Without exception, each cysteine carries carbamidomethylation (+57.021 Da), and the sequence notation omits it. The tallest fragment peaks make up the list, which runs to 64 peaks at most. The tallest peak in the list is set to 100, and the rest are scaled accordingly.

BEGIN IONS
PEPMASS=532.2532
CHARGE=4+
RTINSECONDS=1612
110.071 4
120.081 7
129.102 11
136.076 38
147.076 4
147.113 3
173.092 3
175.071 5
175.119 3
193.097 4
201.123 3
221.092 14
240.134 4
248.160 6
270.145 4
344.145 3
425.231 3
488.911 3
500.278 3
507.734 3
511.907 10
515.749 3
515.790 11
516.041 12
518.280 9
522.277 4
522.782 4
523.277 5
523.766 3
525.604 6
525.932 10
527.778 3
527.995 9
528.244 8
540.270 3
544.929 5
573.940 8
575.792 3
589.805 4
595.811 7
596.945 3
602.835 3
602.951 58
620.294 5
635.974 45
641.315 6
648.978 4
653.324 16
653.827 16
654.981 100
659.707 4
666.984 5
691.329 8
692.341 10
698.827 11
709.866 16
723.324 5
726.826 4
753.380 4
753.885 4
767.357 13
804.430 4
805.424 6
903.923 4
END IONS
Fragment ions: {"175.119": "y1", "425.231": "y8++", "518.280": "y10++", "575.792": "y11++", "641.315": "y12++", "698.827": "y13++", "767.357": "y14++", "511.907": "y14+++", "544.929": "y15+++", "573.940": "y16+++", "903.923": "y17++", "602.951": "y17+++", "635.974": "y18+++", "654.981": "y19+++", "221.092": "b2", "193.097": "a2", "527.995": "p-NH3++++", "147.076": "int SS-CO", "175.071": "int SS", "201.123": "int TV", "110.071": "imm. H", "136.076": "imm. Y", "528.244": "p-NH3++++ isotope"}
Likeliest peptide: YGVSSVHDMDSVSSRTVGSR
Assignment confidence: firm
Other contenders: n/a
Modifications: none | Calculated mass: 2124.9858 Da | Mass error: -1.0 ppm | Explained intensity: 60% | Neutral mass: 2124.984 Da | Residues the ladder does not order: S11-V12, S13-S19

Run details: The sample: run type: standard. Fragmentation was done with HCD. Material: synthetic peptides.